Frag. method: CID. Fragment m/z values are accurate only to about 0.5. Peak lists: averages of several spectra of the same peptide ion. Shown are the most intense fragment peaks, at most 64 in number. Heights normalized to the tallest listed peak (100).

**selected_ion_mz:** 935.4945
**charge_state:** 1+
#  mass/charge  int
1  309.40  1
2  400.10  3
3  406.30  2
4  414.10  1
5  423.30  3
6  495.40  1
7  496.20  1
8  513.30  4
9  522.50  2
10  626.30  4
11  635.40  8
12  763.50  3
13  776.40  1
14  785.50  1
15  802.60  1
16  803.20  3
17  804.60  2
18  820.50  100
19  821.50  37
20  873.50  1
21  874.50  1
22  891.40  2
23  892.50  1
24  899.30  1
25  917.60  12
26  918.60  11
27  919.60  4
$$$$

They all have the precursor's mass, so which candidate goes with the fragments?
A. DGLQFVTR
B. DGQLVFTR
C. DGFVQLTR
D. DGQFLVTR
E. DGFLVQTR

It's B: DGQLVFTR. A count of matched b and y ions gives 4 for A, 7 for B, 2 for C, 3 for D and 2 for E.

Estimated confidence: confident
Interpreted peaks: {"y3": 423.30, "b5": 513.30, "y5": 635.40, "y6": 763.50, "y7": 820.50, "y7 isotope": 821.50, "prec-H2O": 917.60}